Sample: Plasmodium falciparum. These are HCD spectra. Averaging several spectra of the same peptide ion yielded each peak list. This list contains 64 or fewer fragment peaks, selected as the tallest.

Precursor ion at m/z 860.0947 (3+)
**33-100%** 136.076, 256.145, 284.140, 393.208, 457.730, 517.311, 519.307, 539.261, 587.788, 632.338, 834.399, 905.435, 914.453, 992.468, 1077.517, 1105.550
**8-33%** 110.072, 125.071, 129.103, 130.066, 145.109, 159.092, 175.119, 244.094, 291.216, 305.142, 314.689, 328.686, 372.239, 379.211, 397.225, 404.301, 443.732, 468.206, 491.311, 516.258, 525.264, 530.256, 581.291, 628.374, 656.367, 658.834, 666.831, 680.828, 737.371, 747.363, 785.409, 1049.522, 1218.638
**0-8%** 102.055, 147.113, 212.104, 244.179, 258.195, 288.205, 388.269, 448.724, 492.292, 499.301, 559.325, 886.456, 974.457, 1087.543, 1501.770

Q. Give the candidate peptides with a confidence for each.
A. [iTRAQ4plex]-VQFHEEYPWILSASDDQTIR
Assignment confidence: 99%

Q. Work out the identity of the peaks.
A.
y1: 175.12
y2: 288.21
y4: 517.31
y5: 632.34
y6: 747.36
y7: 834.40
y8: 905.44
y9: 992.47
y10: 1105.55
y11: 1218.64
y13: 1501.77
b1: 244.18
b2: 372.24
b3: 519.31
b4: 656.37
b4²⁺: 328.69
b5: 785.41
b5²⁺: 393.21
b6: 914.45
b6²⁺: 457.73
b7: 1077.52
b7²⁺: 539.26
b8²⁺: 587.79
b9²⁺: 680.83
b10²⁺: 737.37
y4-H2O: 499.30
y9-H2O: 974.46
y10-H2O: 1087.54
b6-H2O²⁺: 448.72
b7-H2O²⁺: 530.26
a3: 491.31
a4: 628.37
a6: 886.46
a7: 1049.52
DQ internal: 244.09
PW-CO internal: 256.15
PW internal: 284.14
PWI internal: 397.23
immonium E: 102.06
immonium H: 110.07
immonium Y: 136.08
immonium W: 159.09
whole tag: 145.11

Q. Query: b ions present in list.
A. b1, b2, b3, b4, b5, b6, b7, b8, b9 and b10.

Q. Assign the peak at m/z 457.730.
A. The signal at m/z 457.730 is annotated b6²⁺: the first 6 residues (VQFHEE), charge 2+.